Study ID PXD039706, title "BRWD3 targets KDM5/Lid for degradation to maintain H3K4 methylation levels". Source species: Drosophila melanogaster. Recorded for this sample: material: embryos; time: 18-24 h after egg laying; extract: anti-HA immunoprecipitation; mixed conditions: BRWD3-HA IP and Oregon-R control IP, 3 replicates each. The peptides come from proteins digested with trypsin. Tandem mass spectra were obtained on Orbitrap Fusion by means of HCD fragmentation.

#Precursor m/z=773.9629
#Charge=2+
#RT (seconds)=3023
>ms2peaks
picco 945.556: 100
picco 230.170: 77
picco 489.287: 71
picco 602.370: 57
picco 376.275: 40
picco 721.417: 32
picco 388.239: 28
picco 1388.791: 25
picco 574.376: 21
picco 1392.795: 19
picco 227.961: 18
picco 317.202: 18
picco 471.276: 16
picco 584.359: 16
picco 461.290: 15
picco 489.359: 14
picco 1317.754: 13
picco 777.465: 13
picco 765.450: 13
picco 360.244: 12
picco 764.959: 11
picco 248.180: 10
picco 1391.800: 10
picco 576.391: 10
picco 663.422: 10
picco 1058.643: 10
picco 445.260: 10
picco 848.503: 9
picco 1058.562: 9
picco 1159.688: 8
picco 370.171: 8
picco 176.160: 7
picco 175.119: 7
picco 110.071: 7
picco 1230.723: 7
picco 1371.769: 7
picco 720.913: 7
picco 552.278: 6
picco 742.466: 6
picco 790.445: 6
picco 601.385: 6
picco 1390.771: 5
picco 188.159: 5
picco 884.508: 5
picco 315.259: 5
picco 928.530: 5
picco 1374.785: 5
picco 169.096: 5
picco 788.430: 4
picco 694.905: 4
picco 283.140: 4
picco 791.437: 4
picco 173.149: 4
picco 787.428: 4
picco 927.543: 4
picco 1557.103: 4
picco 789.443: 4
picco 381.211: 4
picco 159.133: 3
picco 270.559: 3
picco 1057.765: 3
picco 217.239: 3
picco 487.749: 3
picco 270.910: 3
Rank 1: [TMT6plex]-SATLPANSSLK[TMT6plex] 99%
Elemental formula: C62[13C]8H121N15[15N]2O21 | Theoretical neutral mass: 1545.9132 Da | Share of listed intensity explained: 70% | Cleavages seen: 10 of 10 | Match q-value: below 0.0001 | From protein: Rho-associated protein kinase (Rok, Q9U779) | Protein positions: 1380-1390 | Stretches of unproven order: none
Interpreted peaks: [(945.556, "y_7"), (230.170, "cleaved tag"), (489.287, "b_3"), (602.370, "b_4"), (376.275, "y_1"), (388.239, "b_2"), (574.376, "a_4"), (317.202, "b_1"), (471.276, "b_3-H2O"), (584.359, "b_4-H2O"), (461.290, "a_3"), (489.359, "y_2"), (777.465, "y_5"), (765.450, "parent-NH3++"), (360.244, "a_2"), (764.959, "parent-H2O++"), (576.391, "y_3"), (663.422, "y_4"), (1058.643, "y_8"), (848.503, "y_6"), (1058.562, "b_9"), (1159.688, "y_9"), (370.171, "PANS internal"), (1230.723, "y_10"), (884.508, "b_7"), (928.530, "y_7-NH3"), (169.096, "PA internal"), (283.140, "PAN internal"), (927.543, "y_7-H2O")]